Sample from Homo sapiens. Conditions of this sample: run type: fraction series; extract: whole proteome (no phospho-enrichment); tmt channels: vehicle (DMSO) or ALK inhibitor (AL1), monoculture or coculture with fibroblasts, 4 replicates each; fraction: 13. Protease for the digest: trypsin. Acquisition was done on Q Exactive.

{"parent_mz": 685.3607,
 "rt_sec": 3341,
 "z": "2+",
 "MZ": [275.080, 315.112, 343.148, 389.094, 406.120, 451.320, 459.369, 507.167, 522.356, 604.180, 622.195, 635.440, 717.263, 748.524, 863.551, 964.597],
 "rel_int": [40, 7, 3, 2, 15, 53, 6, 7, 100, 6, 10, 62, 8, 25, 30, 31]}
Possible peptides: {"NC(cam)MTDLLAK(tmtpro)": "99%"}
PTMs: carbamidomethylation on C2 and a TMTpro tag on K9 | Chemical formula: C51[13C]7H101N13[15N]2O18S2 | Explained intensity: 96% | Cleavages seen: 7 of 8 | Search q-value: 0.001 | Protein: Receptor expression-enhancing protein 5 (REEP5, Q00765) | Protein positions: 17-25 | Taxon: Homo sapiens | Observed mass: 1368.707 Da
Matched peaks:
- b2, 275.080
- b3-NH3, 389.094
- b3, 406.120
- y1, 451.320
- b4, 507.167
- y2, 522.356
- b5-H2O, 604.180
- b5, 622.195
- y3, 635.440
- b6-H2O, 717.263
- y4, 748.524
- y5, 863.551
- y6, 964.597